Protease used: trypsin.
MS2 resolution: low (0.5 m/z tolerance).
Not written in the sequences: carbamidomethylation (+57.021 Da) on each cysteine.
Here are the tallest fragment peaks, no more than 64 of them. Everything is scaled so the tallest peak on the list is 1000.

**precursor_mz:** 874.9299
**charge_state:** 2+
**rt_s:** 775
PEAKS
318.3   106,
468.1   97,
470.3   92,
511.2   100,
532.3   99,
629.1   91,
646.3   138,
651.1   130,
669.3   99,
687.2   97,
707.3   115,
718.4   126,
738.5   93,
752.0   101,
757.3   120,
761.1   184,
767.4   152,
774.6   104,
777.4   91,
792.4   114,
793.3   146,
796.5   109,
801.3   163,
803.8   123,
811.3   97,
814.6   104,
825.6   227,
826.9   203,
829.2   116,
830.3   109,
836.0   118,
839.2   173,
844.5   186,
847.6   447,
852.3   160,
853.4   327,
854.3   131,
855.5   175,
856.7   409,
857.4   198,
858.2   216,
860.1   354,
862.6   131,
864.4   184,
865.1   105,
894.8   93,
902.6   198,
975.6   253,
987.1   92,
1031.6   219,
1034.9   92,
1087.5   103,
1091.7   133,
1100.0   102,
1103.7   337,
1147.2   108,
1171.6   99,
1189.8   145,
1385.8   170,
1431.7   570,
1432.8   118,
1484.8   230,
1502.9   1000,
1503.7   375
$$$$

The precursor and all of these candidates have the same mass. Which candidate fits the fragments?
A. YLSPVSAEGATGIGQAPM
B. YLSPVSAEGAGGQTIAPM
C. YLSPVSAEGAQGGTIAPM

C
Ion types: b and y; matched: 11 for A, 12 for B and 14 for C.

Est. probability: 0.99
What each peak is: 318.3: y3, 532.3: y5, 646.3: y7, 718.4: b7, 774.6: y8, 847.6: b8, 902.6: y10, 975.6: b10, 1031.6: y11, 1103.7: b11, 1385.8: y15, 1431.7: b15, 1432.8: b15 isotope, 1484.8: b16-H2O, 1502.9: b16, 1503.7: b16 isotope